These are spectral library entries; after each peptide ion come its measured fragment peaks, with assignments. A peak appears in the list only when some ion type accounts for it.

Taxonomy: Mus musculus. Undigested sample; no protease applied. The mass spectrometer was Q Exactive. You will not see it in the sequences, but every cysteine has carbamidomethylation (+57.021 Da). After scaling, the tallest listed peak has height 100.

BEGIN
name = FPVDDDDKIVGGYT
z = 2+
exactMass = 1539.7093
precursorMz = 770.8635
| peak_mz | I | Ion |
| :--- | :--- | :--- |
| 120.07 | 10 | y1 |
| 120.08 | 100 | imm F |
| 136.08 | 67 | imm Y |
| 169.13 | 34 | internal PV-CO |
| 197.13 | 20 | internal PV |
| 217.13 | 32 | a2 |
| 245.13 | 37 | b2 |
| 278.11 | 11 | internal GGY |
| 283.13 | 13 | y2 |
| 312.15 | 10 | internal PVD |
| 379.16 | 12 | y4-H2O |
| 932.40 | 14 | b8 |
| 1045.48 | 14 | b9 |
| 1116.56 | 8 | a10 |
| 1144.55 | 19 | b10 |
| 1197.53 | 33 | y11 |
| 1296.59 | 29 | y12 |
| 1393.65 | 85 | y13 |
| 1421.66 | 11 | b13 |
END
How sure: near certain